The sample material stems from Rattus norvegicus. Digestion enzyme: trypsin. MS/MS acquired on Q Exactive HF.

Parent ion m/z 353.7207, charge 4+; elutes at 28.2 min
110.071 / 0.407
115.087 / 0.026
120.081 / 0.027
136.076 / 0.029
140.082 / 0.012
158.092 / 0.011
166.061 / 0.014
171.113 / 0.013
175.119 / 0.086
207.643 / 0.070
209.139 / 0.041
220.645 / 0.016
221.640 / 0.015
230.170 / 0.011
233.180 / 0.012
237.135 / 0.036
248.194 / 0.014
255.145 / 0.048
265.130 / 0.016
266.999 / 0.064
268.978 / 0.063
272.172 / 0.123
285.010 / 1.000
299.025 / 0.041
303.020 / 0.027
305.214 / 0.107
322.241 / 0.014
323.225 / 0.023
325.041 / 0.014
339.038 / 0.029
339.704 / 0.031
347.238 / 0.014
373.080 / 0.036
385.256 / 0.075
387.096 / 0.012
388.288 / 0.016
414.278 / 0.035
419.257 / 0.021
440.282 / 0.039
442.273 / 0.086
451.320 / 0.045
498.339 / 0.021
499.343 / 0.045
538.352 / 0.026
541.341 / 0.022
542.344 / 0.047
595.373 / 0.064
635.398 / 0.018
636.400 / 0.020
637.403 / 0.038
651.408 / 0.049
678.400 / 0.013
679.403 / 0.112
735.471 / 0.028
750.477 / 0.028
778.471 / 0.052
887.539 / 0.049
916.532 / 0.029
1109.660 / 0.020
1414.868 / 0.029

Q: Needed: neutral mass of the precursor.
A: With 1.00728 as the proton mass, (m/z − 1.00728) × 4 = 1410.854 Da.

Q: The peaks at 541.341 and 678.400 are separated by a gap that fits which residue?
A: Taking the difference yields 137.059, in agreement with histidine (H), residue mass 137.059.

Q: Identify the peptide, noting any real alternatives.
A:
1. (tmtpro)-HVHVHILPR - confident, 99%

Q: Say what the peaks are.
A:
H immonium: 110.07
y1-NH3: 158.09
y1: 175.12
b1++: 221.64
y2-NH3: 255.15
y2: 272.17
whole tag: 305.21
b3++: 339.70
y3: 385.26
a1: 414.28
b1: 442.27
y4: 498.34
b2: 541.34
y5: 635.40
b3: 678.40

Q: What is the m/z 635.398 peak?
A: m/z 635.398 is y5: the last 5 residues (HILPR), charge 1+.